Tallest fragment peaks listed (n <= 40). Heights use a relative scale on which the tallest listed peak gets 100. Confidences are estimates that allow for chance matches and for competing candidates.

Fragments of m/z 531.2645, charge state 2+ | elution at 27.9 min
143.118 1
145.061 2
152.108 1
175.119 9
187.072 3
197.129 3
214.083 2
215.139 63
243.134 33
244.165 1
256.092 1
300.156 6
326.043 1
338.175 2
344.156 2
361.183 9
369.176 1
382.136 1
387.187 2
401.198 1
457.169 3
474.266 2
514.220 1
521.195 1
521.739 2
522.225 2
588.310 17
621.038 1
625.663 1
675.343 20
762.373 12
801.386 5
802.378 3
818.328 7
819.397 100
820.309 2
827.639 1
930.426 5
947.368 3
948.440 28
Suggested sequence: LEGSSGGIGER
Confidence in the match: secure, 99%
Modified residues: none; Calculated mass: 1060.5149 Da; Precursor mass error: -0.4 ppm; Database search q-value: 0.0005; From protein: PAX3- and PAX7-binding protein 1 (PAXBP1, Q9Y5B6); Stretches of unproven order: G9-E10
Assignments: 145.061 int GS; 175.119 y1; 187.072 int EG; 215.139 a2; 243.134 b2; 300.156 b3; 338.175 y7 2+; 344.156 y3-NH3; 361.183 y3; 369.176 b4-H2O; 387.187 b4; 401.198 y9-H2O 2+; 474.266 y4; 588.310 y6; 675.343 y7; 762.373 y8; 801.386 y9-H2O; 819.397 y9; 930.426 y10-H2O; 948.440 y10

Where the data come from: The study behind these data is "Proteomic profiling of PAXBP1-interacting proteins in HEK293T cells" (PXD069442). The sample was obtained from Homo sapiens. Conditions of this sample: strain: HEK293T; material: cells; extract: in-gel tryptic digest of gel slices. Cleavage enzyme: trypsin. The fragmentation method was HCD, and the measurements were made on Orbitrap Fusion.